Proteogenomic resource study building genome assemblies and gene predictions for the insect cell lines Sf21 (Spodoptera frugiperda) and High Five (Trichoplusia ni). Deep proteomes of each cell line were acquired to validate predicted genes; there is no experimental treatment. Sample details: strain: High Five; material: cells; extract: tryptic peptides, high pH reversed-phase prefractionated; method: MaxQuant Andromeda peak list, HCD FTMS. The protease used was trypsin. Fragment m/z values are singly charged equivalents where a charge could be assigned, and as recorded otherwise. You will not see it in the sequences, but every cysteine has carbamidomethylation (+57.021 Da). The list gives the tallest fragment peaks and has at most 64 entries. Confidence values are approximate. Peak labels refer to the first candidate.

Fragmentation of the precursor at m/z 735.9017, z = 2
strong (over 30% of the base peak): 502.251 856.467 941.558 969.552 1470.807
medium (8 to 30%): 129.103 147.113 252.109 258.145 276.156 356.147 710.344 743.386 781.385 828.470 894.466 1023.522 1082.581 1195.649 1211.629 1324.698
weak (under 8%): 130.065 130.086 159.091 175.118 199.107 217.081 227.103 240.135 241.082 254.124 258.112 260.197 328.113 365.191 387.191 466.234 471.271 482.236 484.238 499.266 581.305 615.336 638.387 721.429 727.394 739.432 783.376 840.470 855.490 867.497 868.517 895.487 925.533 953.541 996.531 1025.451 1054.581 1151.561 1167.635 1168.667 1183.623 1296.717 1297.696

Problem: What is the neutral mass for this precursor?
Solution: 1469.789 Da [(m/z − 1.00728) × 2].

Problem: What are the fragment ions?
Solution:
m/z 129.103: y1-H2O
m/z 130.086: y1-NH3
m/z 147.113: y1
m/z 199.107: internal PE-CO
m/z 227.103: internal PE
m/z 254.124: b2-NH3
m/z 258.145: y2-H2O
m/z 276.156: y2
m/z 356.147: internal PEE
m/z 387.191: y3-H2O
m/z 471.271: a4
m/z 482.236: b4-NH3
m/z 484.238: y4-H2O
m/z 499.266: b4
m/z 502.251: y4
m/z 615.336: y5
m/z 727.394: precursor-NH3++
m/z 743.386: b6
m/z 828.470: a7
m/z 856.467: b7
m/z 941.558: a8
m/z 969.552: b8
m/z 1054.581: y9-NH3
m/z 1183.623: y10-NH3
m/z 1195.649: b10
m/z 1324.698: b11
m/z 1470.807: precursor

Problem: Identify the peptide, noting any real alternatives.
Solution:
  NREVPFIIPEEK, probability 99%

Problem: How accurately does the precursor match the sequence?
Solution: Against the calculated m/z of 735.9012, the error is +0.7 ppm.

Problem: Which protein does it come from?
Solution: Leucine-rich PPR motif-containing protein, mitochondrial (LOC113497831, A0A7E5VYJ3, Trichoplusia ni), residues 999 to 1010.

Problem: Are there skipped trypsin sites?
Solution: 1, on the C-terminal side of R2.